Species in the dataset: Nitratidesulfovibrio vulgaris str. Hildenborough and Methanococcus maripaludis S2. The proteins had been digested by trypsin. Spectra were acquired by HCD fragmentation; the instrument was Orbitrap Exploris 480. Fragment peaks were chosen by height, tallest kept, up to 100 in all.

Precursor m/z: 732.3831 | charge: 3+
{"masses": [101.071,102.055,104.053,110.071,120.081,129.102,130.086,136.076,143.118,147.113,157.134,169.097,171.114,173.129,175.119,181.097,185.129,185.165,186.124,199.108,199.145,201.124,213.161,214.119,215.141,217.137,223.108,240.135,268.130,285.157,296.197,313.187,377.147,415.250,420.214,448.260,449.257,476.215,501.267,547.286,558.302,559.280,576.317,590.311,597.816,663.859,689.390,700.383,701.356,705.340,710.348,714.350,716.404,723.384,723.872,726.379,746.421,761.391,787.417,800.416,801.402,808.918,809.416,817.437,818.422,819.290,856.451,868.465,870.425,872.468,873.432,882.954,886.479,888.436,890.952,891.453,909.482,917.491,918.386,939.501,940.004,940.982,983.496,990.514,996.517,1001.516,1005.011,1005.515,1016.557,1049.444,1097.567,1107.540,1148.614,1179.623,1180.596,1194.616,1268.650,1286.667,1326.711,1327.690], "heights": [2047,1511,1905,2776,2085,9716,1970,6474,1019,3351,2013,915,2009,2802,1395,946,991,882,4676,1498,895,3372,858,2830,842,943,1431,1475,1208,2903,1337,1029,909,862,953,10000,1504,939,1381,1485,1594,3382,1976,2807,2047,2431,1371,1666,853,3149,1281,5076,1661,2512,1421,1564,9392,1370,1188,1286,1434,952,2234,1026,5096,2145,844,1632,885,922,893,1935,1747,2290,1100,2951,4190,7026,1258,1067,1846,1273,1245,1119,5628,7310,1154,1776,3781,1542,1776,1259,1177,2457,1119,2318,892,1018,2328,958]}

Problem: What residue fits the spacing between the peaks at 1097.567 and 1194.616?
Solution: Delta = 97.049; match: proline (P) (residue mass 97.053).

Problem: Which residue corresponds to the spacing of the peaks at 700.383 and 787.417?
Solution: The interval measures 87.034 and matches serine (S), residue mass 87.032.

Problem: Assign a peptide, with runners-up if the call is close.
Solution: ISLEKESVDPTSYGIQPGFK
Conf.: high

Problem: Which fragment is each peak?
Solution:
* 147.113 = y1
* 448.260 = y4
* 576.317 = y5
* 689.390 = y6
* 746.421 = y7
* 909.482 = y8
* 996.517 = y9
* 1097.567 = y10
* 1194.616 = y11
* 597.816 = y11²⁺
* 201.124 = b2
* 700.383 = b6
* 787.417 = b7
* 886.479 = b8
* 1001.516 = b9
* 501.267 = b9²⁺
* 1286.667 = b12
* 129.102 = y1-H2O
* 130.086 = y1-NH3
* 559.280 = y5-NH3
* 296.197 = b3-H2O
* 868.465 = b8-H2O
* 983.496 = b9-H2O
* 1268.650 = b12-H2O
* 801.402 = b15-H2O²⁺
* 173.129 = a2
* 726.379 = precursor-H2O³⁺
* 101.071 = immonium Q
* 102.055 = immonium E
* 120.081 = immonium F
* 136.076 = immonium Y

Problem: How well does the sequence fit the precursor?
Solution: The calculated m/z comes out at 732.3792, for an error of +5.3 ppm.

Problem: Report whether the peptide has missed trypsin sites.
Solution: 1 missed, following K5.

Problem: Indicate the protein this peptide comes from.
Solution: dolichyl-phosphooligosaccharide-protein glycotransferase (MMP1424, Q6LXC8, Methanococcus maripaludis), residues 821 to 840.

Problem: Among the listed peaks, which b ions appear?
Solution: b2, b6, b7, b8, b9 and b12.